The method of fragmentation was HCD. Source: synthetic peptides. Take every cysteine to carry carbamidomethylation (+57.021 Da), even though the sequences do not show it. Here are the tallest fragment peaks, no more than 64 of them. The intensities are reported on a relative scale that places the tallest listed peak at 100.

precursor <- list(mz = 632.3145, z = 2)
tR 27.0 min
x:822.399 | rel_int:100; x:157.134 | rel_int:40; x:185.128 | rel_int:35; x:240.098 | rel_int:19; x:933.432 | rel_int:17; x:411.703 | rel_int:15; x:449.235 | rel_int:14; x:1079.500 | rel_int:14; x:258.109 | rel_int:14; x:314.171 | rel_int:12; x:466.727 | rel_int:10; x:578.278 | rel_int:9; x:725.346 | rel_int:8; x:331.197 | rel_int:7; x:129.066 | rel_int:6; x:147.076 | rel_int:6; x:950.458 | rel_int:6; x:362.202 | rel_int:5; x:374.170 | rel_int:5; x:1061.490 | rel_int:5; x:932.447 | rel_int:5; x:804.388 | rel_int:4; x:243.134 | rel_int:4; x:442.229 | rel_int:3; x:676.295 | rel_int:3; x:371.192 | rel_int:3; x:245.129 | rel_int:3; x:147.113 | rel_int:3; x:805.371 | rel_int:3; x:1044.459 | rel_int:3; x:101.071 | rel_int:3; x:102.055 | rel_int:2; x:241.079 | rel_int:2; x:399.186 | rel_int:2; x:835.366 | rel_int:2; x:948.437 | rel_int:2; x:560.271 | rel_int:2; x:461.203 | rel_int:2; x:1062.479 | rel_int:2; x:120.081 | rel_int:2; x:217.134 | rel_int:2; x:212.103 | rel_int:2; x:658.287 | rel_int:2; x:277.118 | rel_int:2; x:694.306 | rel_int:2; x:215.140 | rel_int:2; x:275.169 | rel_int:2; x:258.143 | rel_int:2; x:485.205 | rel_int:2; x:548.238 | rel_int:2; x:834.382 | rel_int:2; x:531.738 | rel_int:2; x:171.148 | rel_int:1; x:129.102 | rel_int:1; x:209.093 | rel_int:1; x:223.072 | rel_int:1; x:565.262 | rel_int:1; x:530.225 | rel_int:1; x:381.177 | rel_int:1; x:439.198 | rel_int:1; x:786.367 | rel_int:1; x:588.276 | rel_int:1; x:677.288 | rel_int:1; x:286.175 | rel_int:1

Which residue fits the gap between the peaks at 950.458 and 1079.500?
The gap is 129.042, which matches glutamate (E), residue mass 129.043.

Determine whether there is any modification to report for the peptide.
The answer is no.

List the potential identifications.
ALEQPFESSQK
Estimated confidence: confident, 99%

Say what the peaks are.
y1 (147.11), y2 (275.17), y3 (362.20), y4 (449.24), y5 (578.28), y6 (725.35), y7 (822.40), y7++ (411.70), y8 (950.46), y9 (1079.50), b2 (185.13), b3 (314.17), b4 (442.23), y1-H2O (129.10), y2-NH3 (258.14), y5-H2O (560.27), y7-H2O (804.39), y7-NH3 (805.37), y8-H2O (932.45), y8-NH3 (933.43), y8-H2O++ (466.73), y9-H2O (1061.49), y9-NH3 (1062.48), y9-NH3++ (531.74), a2 (157.13), a3 (286.18), internal-LE-CO (215.14), internal-PF-CO (217.13), internal-EQ-H2O (240.10), internal-LE (243.13), internal-PF (245.13), internal-EQ (258.11), internal-FE (277.12), internal-LEQ (371.19), internal-PFE (374.17), internal-PFES (461.20), internal-PFESS (548.24), internal-PFESSQ (676.30), imm. Q (101.07), imm. E (102.06), imm. F (120.08)

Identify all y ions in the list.
y1, y2, y3, y4, y5, y6, y7, y8 and y9.

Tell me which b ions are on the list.
b2, b3 and b4.